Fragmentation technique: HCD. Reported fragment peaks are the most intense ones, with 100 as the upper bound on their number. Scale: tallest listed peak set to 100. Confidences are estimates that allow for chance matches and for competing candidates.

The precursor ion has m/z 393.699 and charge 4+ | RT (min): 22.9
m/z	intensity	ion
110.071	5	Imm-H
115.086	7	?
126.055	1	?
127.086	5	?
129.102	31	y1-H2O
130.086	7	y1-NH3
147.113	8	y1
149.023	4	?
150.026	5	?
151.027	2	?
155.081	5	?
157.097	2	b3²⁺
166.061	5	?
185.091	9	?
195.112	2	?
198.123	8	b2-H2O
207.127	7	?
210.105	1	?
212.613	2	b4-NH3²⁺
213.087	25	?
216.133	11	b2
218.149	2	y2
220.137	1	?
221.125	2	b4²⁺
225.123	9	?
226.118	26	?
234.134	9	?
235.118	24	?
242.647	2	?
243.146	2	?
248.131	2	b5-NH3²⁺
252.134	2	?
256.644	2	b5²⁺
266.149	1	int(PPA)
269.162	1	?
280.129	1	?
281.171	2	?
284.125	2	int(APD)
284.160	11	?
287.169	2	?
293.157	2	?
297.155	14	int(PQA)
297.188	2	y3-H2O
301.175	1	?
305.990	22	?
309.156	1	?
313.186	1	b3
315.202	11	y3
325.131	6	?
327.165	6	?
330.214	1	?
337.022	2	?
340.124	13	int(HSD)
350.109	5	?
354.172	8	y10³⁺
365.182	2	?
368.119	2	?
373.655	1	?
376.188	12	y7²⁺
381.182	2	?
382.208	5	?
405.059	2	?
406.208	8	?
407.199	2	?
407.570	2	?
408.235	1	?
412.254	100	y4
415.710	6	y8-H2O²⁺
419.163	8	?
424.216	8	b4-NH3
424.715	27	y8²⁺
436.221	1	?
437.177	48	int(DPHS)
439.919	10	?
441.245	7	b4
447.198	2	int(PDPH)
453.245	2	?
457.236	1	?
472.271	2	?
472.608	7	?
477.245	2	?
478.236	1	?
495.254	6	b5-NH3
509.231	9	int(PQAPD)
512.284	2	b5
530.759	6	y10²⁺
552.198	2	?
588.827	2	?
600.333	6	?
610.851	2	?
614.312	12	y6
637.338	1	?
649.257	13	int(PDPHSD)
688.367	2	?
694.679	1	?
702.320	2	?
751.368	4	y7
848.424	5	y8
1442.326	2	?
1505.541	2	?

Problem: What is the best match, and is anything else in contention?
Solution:
  SKPQAPDPHSDPPAK | 99%

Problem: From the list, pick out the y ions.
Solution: y1, y2, y3, y4, y6, y7, y8 and y10.

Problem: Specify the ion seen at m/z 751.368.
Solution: The signal at m/z 751.368 corresponds to y7, namely the last 7 residues (HSDPPAK), charge 1+.

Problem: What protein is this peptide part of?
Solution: Transmembrane protein C1orf162 (C1orf162, Q8NEQ5), residues 95 to 109.